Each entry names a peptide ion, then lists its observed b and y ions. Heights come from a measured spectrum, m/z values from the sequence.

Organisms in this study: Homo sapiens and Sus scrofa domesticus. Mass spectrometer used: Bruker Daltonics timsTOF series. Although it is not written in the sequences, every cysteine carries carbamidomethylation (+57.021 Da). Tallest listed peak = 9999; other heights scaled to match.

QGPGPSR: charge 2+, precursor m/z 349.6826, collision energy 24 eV
416.225/9999(y4)  359.204/8627(y3)  570.299/6313(y6)
513.278/4665(y5)  262.151/3254(y2)  340.162/2353(b4)

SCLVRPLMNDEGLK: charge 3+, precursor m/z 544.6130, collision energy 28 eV
692.884/9999(y12 2+)  413.734/7094(b7 2+)  636.342/5864(y11 2+)
508.758/5195(y9 2+)  586.808/4189(y10 2+)  658.310/3742(b11 2+)
446.261/3630(y4)  361.154/3017(b3)  675.331/2737(y6)
772.900/2737(y13 2+)  561.288/2624(y5)  248.070/2290(b2)
1016.508/503(y9)

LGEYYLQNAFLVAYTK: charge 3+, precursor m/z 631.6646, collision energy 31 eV
411.224/9999(y3)  581.329/9604(y5)  841.482/7221(y7)
797.419/5795(y13 2+)  626.282/5634(b5)  912.519/5317(y8)
739.366/5239(b6)  867.425/5000(b7)  1052.505/5000(b9)
1430.768/4443(y12)  577.814/4284(y10 2+)  694.413/4206(y6)
1026.562/3967(y9)  463.219/3889(b4)  248.160/3730(y2)
482.261/3413(y4)  981.468/1825(b8)

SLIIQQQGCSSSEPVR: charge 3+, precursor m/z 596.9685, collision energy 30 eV
761.379/9999(y7)  500.283/6889(y4)  427.292/6303(b4)
921.409/6049(y8)  371.240/5629(y3)  978.431/5546(y9)
314.207/5375(b3)  587.315/5292(y5)  681.807/5126(y12 2+)
738.349/5126(y13 2+)  868.489/4621(b8)  811.467/4538(b7)
674.347/3950(y6)  1234.548/3361(y11)  555.350/1848(b5)
1106.490/924(y10)

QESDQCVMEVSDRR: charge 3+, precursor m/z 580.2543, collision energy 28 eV
576.268/9999(y9 2+)  741.327/9389(y12 2+)  640.298/5068(y10 2+)
533.279/4929(y4)  782.822/4741(b13 2+)  316.677/4602(y5 2+)
697.811/4602(y11 2+)  496.253/4038(y8 2+)  381.199/3381(y6 2+)
446.719/3239(y7 2+)  331.220/2817(y2)  805.849/2629(y13 2+)
761.390/2441(y6)  460.167/892(b4)

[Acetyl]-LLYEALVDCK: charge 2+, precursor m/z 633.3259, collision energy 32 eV
632.329/9999(b5)  561.292/8295(b4)  834.403/6479(y7)
521.239/5908(y4)  634.323/5795(y5)  745.413/4772(b6)
705.360/3408(y6)

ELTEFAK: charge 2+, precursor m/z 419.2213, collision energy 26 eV
595.309/9999(y5)  708.393/9325(y6)  365.218/7543(y3)
243.134/3252(b2)  494.261/2331(y4)

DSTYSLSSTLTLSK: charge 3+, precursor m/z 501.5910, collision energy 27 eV
375.224/9999(y7 2+)  304.114/9867(b3)  448.277/8686(y4)
749.440/8422(y7)  561.361/8290(y5)  836.472/7763(y8)
662.408/7499(y6)  554.209/7236(b5)  1036.589/6186(y10)
467.177/5263(b4)  949.556/5131(y9)

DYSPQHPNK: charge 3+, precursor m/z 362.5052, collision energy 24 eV
358.208/9999(y3)  360.693/3798(y6 2+)  279.098/3650(b2)
495.267/2849(y4)  720.379/2649(y6)  807.411/2250(y7)
623.326/1700(y5)

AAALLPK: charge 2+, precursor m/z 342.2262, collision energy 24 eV
244.166/9999(y2)  541.371/9555(y5)  612.408/9071(y6)
357.250/8959(y3)  470.334/6015(y4)  327.203/1947(b4)
214.119/1770(b3)